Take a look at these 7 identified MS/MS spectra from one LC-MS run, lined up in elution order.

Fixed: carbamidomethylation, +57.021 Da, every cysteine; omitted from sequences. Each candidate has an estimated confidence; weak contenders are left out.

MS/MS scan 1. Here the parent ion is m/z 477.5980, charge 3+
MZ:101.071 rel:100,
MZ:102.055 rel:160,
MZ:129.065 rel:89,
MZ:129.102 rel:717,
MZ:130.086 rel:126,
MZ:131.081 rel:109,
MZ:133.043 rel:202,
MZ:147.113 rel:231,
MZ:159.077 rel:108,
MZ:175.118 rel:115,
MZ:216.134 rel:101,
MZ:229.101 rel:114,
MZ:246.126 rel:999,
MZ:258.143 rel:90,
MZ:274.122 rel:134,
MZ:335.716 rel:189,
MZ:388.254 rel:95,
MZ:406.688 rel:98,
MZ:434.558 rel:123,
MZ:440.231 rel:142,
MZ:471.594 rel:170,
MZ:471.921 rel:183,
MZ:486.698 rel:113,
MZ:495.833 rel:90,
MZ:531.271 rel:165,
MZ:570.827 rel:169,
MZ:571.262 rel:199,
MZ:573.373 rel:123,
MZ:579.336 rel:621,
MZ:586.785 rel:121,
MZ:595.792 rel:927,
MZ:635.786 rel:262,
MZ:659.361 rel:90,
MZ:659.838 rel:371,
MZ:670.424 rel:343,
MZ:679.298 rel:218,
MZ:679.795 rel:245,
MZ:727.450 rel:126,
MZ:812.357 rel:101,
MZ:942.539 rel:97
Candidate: CISKNTGPGKIQK [0.99]
Annotated peaks: 101.071 [Q immonium] | 129.102 [y1-18] | 130.086 [y1-17] | 131.081 [int. TG-28] | 133.043 [a1] | 147.113 [y1] | 159.077 [int. TG] | 216.134 [int. SK] | 246.126 [a2] | 258.143 [y2-17] | 274.122 [b2] | 335.716 [y6^2+] | 388.254 [y3] | 471.594 [prec-18^3+] | 471.921 [prec-17^3+] | 570.827 [y11-17^2+] | 573.373 [y5] | 579.336 [y11^2+] | 670.424 [y6] | 727.450 [y7] | 942.539 [y9]

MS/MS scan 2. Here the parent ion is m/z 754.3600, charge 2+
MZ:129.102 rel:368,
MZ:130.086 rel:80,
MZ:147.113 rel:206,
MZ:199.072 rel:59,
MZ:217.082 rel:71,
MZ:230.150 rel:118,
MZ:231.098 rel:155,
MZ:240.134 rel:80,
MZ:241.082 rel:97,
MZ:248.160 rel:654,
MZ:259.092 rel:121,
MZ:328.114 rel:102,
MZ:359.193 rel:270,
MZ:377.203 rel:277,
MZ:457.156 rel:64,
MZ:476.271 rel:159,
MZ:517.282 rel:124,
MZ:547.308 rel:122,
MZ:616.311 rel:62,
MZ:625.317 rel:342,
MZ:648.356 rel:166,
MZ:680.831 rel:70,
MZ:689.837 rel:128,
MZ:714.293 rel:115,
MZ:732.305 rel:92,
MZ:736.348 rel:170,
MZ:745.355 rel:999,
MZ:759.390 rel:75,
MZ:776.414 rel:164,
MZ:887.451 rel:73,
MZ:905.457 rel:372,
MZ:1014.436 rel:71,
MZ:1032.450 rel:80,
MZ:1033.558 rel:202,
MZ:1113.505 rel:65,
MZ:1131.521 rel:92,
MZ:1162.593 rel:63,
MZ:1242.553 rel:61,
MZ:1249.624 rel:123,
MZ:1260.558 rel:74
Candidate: EESEKEQTAVETK [0.99]
Annotated peaks: 129.102 [y1-18] | 130.086 [y1-17] | 147.113 [y1] | 199.072 [int. ES-18] | 217.082 [int. ES] | 230.150 [y2-18] | 231.098 [a2] | 241.082 [b2-18] | 248.160 [y2] | 259.092 [b2] | 328.114 [b3-18] | 359.193 [y3-18] | 377.203 [y3] | 457.156 [b4-18] | 476.271 [y4] | 517.282 [y9^2+] | 547.308 [y5] | 616.311 [y11-18^2+] | 625.317 [y11^2+] | 648.356 [y6] | 680.831 [y12-18^2+] | 689.837 [y12^2+] | 714.293 [b6-18] | 732.305 [b6] | 745.355 [prec-18^2+] | 759.390 [y7-17] | 776.414 [y7] | 887.451 [y8-18] | 905.457 [y8] | 1014.436 [b9-18] | 1032.450 [b9] | 1033.558 [y9] | 1113.505 [b10-18] | 1131.521 [b10] | 1162.593 [y10] | 1242.553 [b11-18] | 1249.624 [y11] | 1260.558 [b11]

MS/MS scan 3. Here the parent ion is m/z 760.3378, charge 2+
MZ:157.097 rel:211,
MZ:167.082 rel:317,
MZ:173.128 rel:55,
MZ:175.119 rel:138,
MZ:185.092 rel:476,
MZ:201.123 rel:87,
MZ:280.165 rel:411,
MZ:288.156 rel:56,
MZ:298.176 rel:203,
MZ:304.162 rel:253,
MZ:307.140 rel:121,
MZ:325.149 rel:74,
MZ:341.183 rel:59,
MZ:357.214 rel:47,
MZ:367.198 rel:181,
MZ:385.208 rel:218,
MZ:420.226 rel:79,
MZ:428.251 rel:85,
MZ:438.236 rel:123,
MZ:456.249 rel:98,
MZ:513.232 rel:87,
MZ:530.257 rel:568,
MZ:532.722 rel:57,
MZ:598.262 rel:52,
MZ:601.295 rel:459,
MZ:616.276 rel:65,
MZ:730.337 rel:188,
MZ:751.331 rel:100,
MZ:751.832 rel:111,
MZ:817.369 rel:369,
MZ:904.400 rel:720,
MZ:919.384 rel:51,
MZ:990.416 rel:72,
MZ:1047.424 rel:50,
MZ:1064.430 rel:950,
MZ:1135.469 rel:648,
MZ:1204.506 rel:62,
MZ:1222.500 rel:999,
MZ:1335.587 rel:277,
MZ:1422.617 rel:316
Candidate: PSLSACSSEAPEER [0.99]
Annotated peaks: 157.097 [a2] | 167.082 [b2-18] | 173.128 [int. SL-28] | 175.119 [y1] | 185.092 [b2] | 201.123 [int. SL] | 280.165 [b3-18] | 288.156 [int. SLS] | 298.176 [b3] | 304.162 [y2] | 357.214 [a4] | 367.198 [b4-18] | 385.208 [b4] | 428.251 [a5] | 438.236 [b5-18] | 456.249 [b5] | 513.232 [y4-17] | 530.257 [y4] | 532.722 [y9^2+] | 598.262 [b6-18] | 601.295 [y5] | 616.276 [b6] | 730.337 [y6] | 751.331 [prec-18^2+] | 751.832 [prec-17^2+] | 817.369 [y7] | 904.400 [y8] | 919.384 [b9] | 990.416 [b10] | 1064.430 [y9] | 1135.469 [y10] | 1222.500 [y11] | 1335.587 [y12] | 1422.617 [y13]

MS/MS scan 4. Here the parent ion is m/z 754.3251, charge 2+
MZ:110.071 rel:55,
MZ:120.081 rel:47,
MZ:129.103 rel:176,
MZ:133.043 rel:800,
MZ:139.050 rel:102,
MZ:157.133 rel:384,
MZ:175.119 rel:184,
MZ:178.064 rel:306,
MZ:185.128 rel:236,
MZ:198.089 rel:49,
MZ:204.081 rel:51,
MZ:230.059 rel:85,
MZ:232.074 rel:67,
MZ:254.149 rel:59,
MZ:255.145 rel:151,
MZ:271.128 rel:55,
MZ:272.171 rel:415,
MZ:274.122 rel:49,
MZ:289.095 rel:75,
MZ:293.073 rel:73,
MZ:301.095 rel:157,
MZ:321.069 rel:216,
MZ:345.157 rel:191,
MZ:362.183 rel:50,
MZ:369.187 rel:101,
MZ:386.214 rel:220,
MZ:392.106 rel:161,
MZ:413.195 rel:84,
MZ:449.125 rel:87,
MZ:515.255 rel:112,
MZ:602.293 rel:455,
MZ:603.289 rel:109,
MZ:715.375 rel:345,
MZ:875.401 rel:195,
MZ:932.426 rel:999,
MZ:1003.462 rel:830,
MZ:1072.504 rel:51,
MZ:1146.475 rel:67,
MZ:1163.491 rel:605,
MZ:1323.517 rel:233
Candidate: ALCCAGCLSENPR [0.99]
Annotated peaks: 133.043 [C(cam) immonium] | 157.133 [a2] | 175.119 [y1] | 185.128 [b2] | 204.081 [int. CA-28] | 232.074 [int. CA] | 255.145 [y2-17] | 272.171 [y2] | 274.122 [int. LC] | 289.095 [int. CAG] | 293.073 [int. CC-28] | 321.069 [int. CC] | 345.157 [b3] | 369.187 [y3-17] | 386.214 [y3] | 392.106 [int. CCA] | 449.125 [int. CCAG] | 515.255 [y4] | 602.293 [y5] | 715.375 [y6] | 875.401 [y7] | 932.426 [y8] | 1003.462 [y9] | 1146.475 [y10-17] | 1163.491 [y10] | 1323.517 [y11]

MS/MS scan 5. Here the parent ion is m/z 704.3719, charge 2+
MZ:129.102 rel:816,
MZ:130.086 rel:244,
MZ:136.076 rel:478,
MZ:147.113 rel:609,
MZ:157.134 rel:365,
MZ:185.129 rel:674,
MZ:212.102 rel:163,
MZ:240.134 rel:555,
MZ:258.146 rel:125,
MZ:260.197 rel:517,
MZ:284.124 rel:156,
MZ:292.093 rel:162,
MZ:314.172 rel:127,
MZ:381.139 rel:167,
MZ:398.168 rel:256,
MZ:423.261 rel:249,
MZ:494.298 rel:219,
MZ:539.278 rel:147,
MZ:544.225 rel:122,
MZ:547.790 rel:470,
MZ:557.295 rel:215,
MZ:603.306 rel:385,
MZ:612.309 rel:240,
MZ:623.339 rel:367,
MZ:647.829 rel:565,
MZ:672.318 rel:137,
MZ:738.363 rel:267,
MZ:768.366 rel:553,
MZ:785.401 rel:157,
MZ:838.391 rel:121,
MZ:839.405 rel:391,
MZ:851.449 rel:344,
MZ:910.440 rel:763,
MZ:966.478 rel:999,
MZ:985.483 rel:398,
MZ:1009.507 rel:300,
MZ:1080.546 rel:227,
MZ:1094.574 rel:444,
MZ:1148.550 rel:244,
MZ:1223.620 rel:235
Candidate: LAEKDLDEAYLK [0.99]
Annotated peaks: 129.102 [y1-18] | 130.086 [y1-17] | 136.076 [Y immonium] | 147.113 [y1] | 157.134 [a2] | 185.129 [b2] | 240.134 [int. EK-18] | 258.146 [int. EK] | 260.197 [y2] | 314.172 [b3] | 423.261 [y3] | 494.298 [y4] | 539.278 [b5-18] | 547.790 [y9^2+] | 557.295 [b5] | 603.306 [y10-18^2+] | 612.309 [y10^2+] | 623.339 [y5] | 647.829 [y11^2+] | 738.363 [y6] | 785.401 [b7] | 851.449 [y7] | 966.478 [y8] | 985.483 [b9] | 1094.574 [y9] | 1148.550 [b10] | 1223.620 [y10]

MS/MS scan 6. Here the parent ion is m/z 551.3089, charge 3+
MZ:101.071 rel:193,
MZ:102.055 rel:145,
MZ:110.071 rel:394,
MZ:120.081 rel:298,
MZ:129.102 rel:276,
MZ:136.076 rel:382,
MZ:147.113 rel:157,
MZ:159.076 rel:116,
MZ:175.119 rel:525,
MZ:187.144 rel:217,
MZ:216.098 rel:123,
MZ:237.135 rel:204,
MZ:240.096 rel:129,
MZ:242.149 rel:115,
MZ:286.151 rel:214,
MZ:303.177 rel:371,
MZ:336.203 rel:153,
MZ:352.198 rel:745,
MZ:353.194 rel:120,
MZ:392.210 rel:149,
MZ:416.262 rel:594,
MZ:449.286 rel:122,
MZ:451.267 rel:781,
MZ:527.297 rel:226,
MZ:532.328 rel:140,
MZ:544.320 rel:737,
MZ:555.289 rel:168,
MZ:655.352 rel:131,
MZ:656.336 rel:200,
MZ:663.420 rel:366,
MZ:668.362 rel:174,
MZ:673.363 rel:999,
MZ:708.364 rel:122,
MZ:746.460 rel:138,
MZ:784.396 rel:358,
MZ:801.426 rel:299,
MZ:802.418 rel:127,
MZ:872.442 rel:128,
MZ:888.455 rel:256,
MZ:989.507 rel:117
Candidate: TLHVVITSQEQLQR [0.99]
Annotated peaks: 101.071 [Q immonium] | 102.055 [E immonium] | 110.071 [H immonium] | 175.119 [y1] | 187.144 [a2] | 216.098 [int. SQ] | 237.135 [int. HV] | 242.149 [int. QL] | 286.151 [y2-17] | 303.177 [y2] | 336.203 [int. HVV] | 352.198 [b3] | 392.210 [y6-18^2+] | 416.262 [y3] | 449.286 [int. LHVV] | 451.267 [b4] | 527.297 [y4-17] | 532.328 [b5-18] | 544.320 [y4] | 655.352 [y5-18] | 656.336 [y5-17] | 663.420 [b6] | 673.363 [y5] | 746.460 [b7-18] | 784.396 [y6-17] | 801.426 [y6] | 888.455 [y7] | 989.507 [y8]

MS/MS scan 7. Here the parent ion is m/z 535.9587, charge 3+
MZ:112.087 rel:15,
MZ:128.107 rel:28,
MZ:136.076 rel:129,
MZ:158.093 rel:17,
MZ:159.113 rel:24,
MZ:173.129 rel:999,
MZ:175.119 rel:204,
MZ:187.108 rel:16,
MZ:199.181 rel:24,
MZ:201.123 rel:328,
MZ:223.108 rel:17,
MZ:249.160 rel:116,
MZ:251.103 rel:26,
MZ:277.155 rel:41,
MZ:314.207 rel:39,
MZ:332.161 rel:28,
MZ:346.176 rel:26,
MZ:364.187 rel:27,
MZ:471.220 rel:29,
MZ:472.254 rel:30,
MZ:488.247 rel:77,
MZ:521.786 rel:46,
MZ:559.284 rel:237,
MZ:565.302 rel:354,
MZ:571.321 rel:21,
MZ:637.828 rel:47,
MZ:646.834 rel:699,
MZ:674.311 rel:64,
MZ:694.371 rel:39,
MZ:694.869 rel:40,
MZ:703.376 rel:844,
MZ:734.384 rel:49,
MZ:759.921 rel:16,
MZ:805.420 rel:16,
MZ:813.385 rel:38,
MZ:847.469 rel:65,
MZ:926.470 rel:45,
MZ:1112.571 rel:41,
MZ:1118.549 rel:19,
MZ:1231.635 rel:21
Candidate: SLLYSVLRDAPSER [0.99]
Annotated peaks: 112.087 [R-17 immonium] | 136.076 [Y immonium] | 158.093 [y1-17] | 159.113 [int. SV-28] | 173.129 [a2] | 175.119 [y1] | 187.108 [int. SV] | 201.123 [b2] | 223.108 [int. YS-28] | 249.160 [int. LY-28] | 251.103 [int. YS] | 277.155 [int. LY] | 314.207 [b3] | 346.176 [int. LYS-18] | 364.187 [int. LYS] | 471.220 [y4-17] | 472.254 [y8^2+] | 488.247 [y4] | 521.786 [y9^2+] | 559.284 [y5] | 565.302 [y10^2+] | 637.828 [y11-18^2+] | 646.834 [y11^2+] | 674.311 [y6] | 694.371 [y12-18^2+] | 694.869 [y12-17^2+] | 703.376 [y12^2+] | 759.921 [y13^2+] | 813.385 [y7-17] | 926.470 [y8-17] | 1112.571 [y10-17]

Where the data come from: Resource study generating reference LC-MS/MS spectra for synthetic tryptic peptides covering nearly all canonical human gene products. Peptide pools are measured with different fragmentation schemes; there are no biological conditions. Experimental condition: run type: standard. Dissociation method: HCD. The peptides are synthetic standards.